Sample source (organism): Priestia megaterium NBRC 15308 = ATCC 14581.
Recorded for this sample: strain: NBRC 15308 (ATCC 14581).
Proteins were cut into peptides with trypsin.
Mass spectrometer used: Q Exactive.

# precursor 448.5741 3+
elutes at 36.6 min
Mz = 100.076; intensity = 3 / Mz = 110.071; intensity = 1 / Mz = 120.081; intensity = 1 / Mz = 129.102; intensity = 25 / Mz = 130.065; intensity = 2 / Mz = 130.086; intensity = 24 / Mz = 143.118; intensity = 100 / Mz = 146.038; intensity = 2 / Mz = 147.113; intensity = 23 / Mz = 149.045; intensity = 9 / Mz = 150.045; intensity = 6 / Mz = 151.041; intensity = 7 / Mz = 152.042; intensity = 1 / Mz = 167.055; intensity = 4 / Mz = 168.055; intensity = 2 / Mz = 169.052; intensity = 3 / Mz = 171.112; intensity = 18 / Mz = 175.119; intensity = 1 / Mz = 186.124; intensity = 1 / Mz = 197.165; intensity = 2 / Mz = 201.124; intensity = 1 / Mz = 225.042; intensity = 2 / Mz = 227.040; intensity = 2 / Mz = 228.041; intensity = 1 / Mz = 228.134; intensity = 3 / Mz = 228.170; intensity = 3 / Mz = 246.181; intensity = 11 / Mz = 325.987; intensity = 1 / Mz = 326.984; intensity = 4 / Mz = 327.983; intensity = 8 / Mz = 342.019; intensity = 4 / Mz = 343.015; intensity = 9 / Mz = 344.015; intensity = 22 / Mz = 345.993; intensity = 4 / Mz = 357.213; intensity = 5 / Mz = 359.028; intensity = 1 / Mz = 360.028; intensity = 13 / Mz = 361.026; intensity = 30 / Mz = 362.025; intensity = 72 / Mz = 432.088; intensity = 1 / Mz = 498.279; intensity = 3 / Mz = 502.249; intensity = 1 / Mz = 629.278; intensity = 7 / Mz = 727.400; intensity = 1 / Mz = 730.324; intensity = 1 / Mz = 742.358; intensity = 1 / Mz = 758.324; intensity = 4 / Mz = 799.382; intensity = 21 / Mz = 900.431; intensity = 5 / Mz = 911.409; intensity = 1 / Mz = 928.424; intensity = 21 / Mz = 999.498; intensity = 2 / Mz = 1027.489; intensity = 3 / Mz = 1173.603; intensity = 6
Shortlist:
- AVGLGNRWDEVK, highly likely, 90%
Formula: C59H94N18O18
Theoretical neutral mass: 1342.6993 Da
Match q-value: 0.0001
Organism: Priestia megaterium
Measured neutral mass: 1342.700 Da
Marked peaks:
Mz = 100.076; intensity = 3; assignment = unknown / Mz = 110.071; intensity = 1; assignment = unknown / Mz = 120.081; intensity = 1; assignment = unknown / Mz = 129.102; intensity = 25; assignment = y1-H2O / Mz = 130.065; intensity = 2; assignment = unknown / Mz = 130.086; intensity = 24; assignment = y1-NH3 / Mz = 143.118; intensity = 100; assignment = a2 / Mz = 146.038; intensity = 2; assignment = unknown / Mz = 147.113; intensity = 23; assignment = y1 / Mz = 149.045; intensity = 9; assignment = unknown / Mz = 150.045; intensity = 6; assignment = unknown / Mz = 151.041; intensity = 7; assignment = unknown / Mz = 152.042; intensity = 1; assignment = unknown / Mz = 167.055; intensity = 4; assignment = unknown / Mz = 168.055; intensity = 2; assignment = unknown / Mz = 169.052; intensity = 3; assignment = unknown / Mz = 171.112; intensity = 18; assignment = b2 / Mz = 175.119; intensity = 1; assignment = unknown / Mz = 186.124; intensity = 1; assignment = unknown / Mz = 197.165; intensity = 2; assignment = unknown / Mz = 201.124; intensity = 1; assignment = unknown / Mz = 225.042; intensity = 2; assignment = unknown / Mz = 227.040; intensity = 2; assignment = unknown / Mz = 228.041; intensity = 1; assignment = unknown / Mz = 228.134; intensity = 3; assignment = b3 / Mz = 228.170; intensity = 3; assignment = y2-H2O / Mz = 246.181; intensity = 11; assignment = y2 / Mz = 325.987; intensity = 1; assignment = unknown / Mz = 326.984; intensity = 4; assignment = unknown / Mz = 327.983; intensity = 8; assignment = unknown / Mz = 342.019; intensity = 4; assignment = unknown / Mz = 343.015; intensity = 9; assignment = unknown / Mz = 344.015; intensity = 22; assignment = unknown / Mz = 345.993; intensity = 4; assignment = unknown / Mz = 357.213; intensity = 5; assignment = y3-H2O / Mz = 359.028; intensity = 1; assignment = unknown / Mz = 360.028; intensity = 13; assignment = unknown / Mz = 361.026; intensity = 30; assignment = unknown / Mz = 362.025; intensity = 72; assignment = unknown / Mz = 432.088; intensity = 1; assignment = unknown / Mz = 498.279; intensity = 3; assignment = unknown / Mz = 502.249; intensity = 1; assignment = y8^2 / Mz = 629.278; intensity = 7; assignment = unknown / Mz = 727.400; intensity = 1; assignment = unknown / Mz = 730.324; intensity = 1; assignment = unknown / Mz = 742.358; intensity = 1; assignment = unknown / Mz = 758.324; intensity = 4; assignment = unknown / Mz = 799.382; intensity = 21; assignment = unknown / Mz = 900.431; intensity = 5; assignment = unknown / Mz = 911.409; intensity = 1; assignment = unknown / Mz = 928.424; intensity = 21; assignment = unknown / Mz = 999.498; intensity = 2; assignment = unknown / Mz = 1027.489; intensity = 3; assignment = unknown / Mz = 1173.603; intensity = 6; assignment = y10